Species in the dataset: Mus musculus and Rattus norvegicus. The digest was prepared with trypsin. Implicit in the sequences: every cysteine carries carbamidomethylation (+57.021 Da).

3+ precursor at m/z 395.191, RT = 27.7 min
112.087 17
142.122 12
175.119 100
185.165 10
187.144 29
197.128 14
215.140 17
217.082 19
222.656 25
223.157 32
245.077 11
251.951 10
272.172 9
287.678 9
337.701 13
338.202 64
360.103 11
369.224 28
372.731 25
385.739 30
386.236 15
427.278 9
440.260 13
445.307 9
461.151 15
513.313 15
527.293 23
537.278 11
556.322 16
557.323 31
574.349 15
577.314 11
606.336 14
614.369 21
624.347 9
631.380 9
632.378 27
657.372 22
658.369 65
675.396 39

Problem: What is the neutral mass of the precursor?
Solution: Result 1182.551 Da; calc: (m/z − 1.00728) × 3.

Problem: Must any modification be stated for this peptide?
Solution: None to report.

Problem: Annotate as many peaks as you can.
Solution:
112.087 imm. R-NH3
175.119 y(1)
217.082 b(2)
272.172 y(2)
360.103 internal DED
369.224 y(3)
440.260 y(4)
461.151 b(4)
527.293 y(5)
606.336 y(6)-H2O
624.347 y(6)

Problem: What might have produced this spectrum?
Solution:
1. TDEDVPSAPPR (firm, 99%)

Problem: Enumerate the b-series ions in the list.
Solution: b2 and b4.

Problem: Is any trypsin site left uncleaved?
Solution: It has none.

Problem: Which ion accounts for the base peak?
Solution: m/z 175.119 is y(1): the last residue (R), charge 1+.

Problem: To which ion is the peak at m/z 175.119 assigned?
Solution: The peak at m/z 175.119 belongs to y(1), i.e. the last residue (R), charge 1+.